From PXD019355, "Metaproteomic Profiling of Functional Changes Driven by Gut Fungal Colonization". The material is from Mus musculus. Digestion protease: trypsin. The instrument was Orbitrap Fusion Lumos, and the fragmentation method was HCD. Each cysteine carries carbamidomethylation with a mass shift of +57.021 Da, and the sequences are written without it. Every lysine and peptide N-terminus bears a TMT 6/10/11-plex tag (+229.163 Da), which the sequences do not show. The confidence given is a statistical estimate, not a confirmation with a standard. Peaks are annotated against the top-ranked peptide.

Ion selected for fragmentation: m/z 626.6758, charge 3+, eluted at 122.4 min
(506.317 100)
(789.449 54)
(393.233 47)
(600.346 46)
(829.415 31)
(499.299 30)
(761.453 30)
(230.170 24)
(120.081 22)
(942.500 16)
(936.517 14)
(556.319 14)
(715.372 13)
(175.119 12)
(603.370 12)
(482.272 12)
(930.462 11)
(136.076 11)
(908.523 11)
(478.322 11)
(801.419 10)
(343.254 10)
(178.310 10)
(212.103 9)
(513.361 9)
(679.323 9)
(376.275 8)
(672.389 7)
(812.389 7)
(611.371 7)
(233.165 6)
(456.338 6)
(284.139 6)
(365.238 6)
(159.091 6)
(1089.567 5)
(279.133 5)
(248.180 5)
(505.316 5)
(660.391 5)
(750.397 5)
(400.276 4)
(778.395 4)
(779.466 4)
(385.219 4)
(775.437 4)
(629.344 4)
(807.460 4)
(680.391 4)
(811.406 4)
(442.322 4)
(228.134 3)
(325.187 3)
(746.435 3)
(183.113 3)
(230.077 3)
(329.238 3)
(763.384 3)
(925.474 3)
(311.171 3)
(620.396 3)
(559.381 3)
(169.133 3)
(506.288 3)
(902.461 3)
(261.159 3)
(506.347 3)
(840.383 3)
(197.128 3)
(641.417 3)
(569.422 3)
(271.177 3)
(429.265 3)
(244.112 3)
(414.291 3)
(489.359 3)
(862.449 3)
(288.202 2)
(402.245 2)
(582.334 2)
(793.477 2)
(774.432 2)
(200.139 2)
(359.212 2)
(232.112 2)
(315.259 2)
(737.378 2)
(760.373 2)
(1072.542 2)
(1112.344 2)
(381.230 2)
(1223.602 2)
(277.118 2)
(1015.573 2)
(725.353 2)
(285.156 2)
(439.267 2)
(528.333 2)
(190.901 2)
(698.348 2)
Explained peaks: 175.119: y1 +R; 288.202: y2 +I; 402.245: y3 +N; 499.299: y4 +P; 600.346: y5 +T; 715.372: y6 +D; 829.415: y7 +N; 942.500: y8 +L; 1089.567: y9 +F; 393.233: b1 +Y; 506.317: b2 +L; 603.370: b3 +P; 789.449: b4 +W; 936.517: b5 +F; 271.177: y2-NH3; 385.219: y3-NH3; 482.272: y4-NH3; 582.334: y5-H2O; 698.348: y6-NH3; 811.406: y7-H2O; 812.389: y7-NH3; 925.474: y8-NH3; 1072.542: y9-NH3; 365.238: a1; 478.322: a2; 761.453: a4; 908.523: a5; 200.139: internal LN-CO; 212.103: internal PN; 228.134: internal LN; 230.077: internal ND; 233.165: internal FL-CO; 261.159: internal FL; 284.139: internal PW; 325.187: internal PNI; 120.081: Imm-F; 136.076: Imm-Y; 159.091: Imm-W; 230.170: whole tag
Assignment: YLPWFLNDTPNIR (0.99)
Mods: only the fixed ones
Formula: C87[13C]4H133N20[15N]O22
Monoisotopic mass: 1877.0039 Da
Intensity explained: 70%
Bond coverage: 12 of 12
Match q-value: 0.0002
Protein's organism: Mus musculus
Precursor neutral mass: 1877.006 Da
Residues the ladder does not order: none